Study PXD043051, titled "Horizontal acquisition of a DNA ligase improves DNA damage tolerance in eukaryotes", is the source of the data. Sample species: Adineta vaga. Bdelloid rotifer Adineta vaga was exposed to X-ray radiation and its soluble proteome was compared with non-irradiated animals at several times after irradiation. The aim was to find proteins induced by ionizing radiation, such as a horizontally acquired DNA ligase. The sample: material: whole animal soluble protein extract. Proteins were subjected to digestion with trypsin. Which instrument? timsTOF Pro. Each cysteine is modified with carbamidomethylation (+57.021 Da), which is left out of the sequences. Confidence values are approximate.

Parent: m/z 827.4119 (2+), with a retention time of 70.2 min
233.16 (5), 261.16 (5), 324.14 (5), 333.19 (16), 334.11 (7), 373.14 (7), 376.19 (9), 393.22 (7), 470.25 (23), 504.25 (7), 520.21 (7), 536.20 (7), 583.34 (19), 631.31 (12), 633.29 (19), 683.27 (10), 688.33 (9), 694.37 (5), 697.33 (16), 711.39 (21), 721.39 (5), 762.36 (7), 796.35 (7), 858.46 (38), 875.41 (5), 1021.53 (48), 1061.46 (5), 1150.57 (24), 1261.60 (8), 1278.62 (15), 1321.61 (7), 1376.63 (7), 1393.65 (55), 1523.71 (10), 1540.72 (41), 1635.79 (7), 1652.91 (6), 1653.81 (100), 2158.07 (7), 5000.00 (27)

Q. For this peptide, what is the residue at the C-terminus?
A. Lysine, symbol K.

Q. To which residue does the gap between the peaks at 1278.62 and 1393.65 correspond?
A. Observed 115.03, residue mass 115.03, matched to aspartate (D).

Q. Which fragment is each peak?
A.
333.19,y2 +WK
470.25,y3 +H
583.34,y4 +L
711.39,y5 +Q
858.46,y6 +F
1021.53,y7 +Y
1150.57,y8 +E
1278.62,y9 +Q
1393.65,y10 +D
697.33,y10++
1540.72,y11 +F
261.16,b2 +IF
376.19,b3 +D
633.29,b5 +QE
796.35,b6 +Y
1321.61,b10
694.37,y5-NH3
1261.60,y9-NH3
631.31,y9-NH3++
1376.63,y10-NH3
688.33,y10-H2O++
1523.71,y11-NH3
762.36,y11-NH3++
233.16,a2
1653.81,p
324.14,internal HW
373.14,internal DQE
520.21,internal FDQE
536.20,internal DQEY

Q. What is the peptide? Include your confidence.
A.
#1 IFDQEYFQLHWK	0.99

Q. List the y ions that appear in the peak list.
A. y2, y3, y4, y5, y6, y7, y8, y9, y10 and y11.